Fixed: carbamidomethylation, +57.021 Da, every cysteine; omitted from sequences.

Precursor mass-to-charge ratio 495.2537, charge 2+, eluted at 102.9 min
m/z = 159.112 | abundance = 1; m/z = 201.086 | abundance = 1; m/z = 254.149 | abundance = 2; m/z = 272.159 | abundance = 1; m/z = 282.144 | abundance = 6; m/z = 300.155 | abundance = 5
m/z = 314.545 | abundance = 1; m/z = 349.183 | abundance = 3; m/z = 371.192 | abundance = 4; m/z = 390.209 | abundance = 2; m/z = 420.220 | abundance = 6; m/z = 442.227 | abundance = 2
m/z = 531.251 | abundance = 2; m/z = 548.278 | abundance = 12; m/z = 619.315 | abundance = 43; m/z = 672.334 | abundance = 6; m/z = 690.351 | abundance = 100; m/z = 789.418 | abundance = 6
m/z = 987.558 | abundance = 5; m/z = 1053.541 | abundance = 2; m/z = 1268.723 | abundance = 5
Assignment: [+42.0106]-ASVAAQASSR
Confidence in the match: near certain, 99%
Other possibilities: -
Calculated monoisotopic mass: 988.4938 Da
Mass error: -0.9 ppm
Intensity explained: 92%
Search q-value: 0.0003
Residues whose order the peaks leave open: A1-S2, S8-R10
Interpreted peaks: 349.18 y3 +SSR, 420.22 y4 +A, 548.28 y5 +Q, 619.32 y6 +A, 690.35 y7 +A, 789.42 y8 +V, 201.09 b2 +[+42.0106]-AS, 300.16 b3 +V, 371.19 b4 +A, 442.23 b5 +A, 531.25 y5-NH3, 672.33 y7-H2O, 282.14 b3-H2O, 272.16 a3

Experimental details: Source organism: Physcomitrium patens. Proteolysis was carried out with trypsin. What were the spectra measured on? LTQ Orbitrap Velos.